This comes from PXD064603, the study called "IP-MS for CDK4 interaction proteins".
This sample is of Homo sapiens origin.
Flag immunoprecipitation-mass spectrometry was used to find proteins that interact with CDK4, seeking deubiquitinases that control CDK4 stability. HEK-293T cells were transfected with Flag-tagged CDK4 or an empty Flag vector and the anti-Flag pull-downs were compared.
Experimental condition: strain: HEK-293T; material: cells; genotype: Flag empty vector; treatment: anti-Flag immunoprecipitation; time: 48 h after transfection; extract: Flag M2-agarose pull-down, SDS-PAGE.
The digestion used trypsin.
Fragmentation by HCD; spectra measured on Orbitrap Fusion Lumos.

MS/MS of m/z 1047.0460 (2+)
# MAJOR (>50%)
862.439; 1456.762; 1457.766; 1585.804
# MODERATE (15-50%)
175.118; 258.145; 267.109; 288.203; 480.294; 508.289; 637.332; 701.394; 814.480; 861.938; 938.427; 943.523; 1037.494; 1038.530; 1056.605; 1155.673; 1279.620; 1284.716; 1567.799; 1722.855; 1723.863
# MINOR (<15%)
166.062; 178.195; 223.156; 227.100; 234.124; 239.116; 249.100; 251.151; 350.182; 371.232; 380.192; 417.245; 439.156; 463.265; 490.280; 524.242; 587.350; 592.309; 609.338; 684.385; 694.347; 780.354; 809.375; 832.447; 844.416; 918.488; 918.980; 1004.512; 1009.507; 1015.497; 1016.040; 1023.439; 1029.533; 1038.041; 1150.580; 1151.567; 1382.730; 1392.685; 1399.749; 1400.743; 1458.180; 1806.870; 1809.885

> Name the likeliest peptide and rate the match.
SGLLHEGDEVLEINGIEIR
Reliability: 99%

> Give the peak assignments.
{"175.118": "y1", "223.156": "LH-CO internal", "239.116": "HE-CO internal", "249.100": "HE-H2O internal", "251.151": "LH internal", "258.145": "b3", "267.109": "HE internal", "288.203": "y2", "371.232": "b4", "380.192": "LHE internal", "417.245": "y3", "439.156": "HEGD internal", "480.294": "a5", "490.280": "b5-H2O", "508.289": "b5", "587.350": "y5", "609.338": "a6", "637.332": "b6", "694.347": "b7", "701.394": "y6", "809.375": "b8", "814.480": "y7", "861.938": "y15 2+", "862.439": "y15 2+ M+1", "918.488": "y16 2+", "938.427": "b9", "943.523": "y8", "1037.494": "b10", "1038.041": "p-H2O 2+", "1038.530": "p-NH3 2+", "1056.605": "y9", "1150.580": "b11", "1155.673": "y10", "1279.620": "b12", "1284.716": "y11", "1382.730": "y12-NH3", "1392.685": "b13", "1399.749": "y12", "1400.743": "y12 M+1", "1456.762": "y13", "1457.766": "y13 M+1", "1567.799": "y14-H2O", "1585.804": "y14", "1722.855": "y15", "1723.863": "y15 M+1"}

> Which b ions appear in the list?
b3, b4, b5, b6, b7, b8, b9, b10, b11, b12 and b13.

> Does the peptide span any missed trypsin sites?
None present.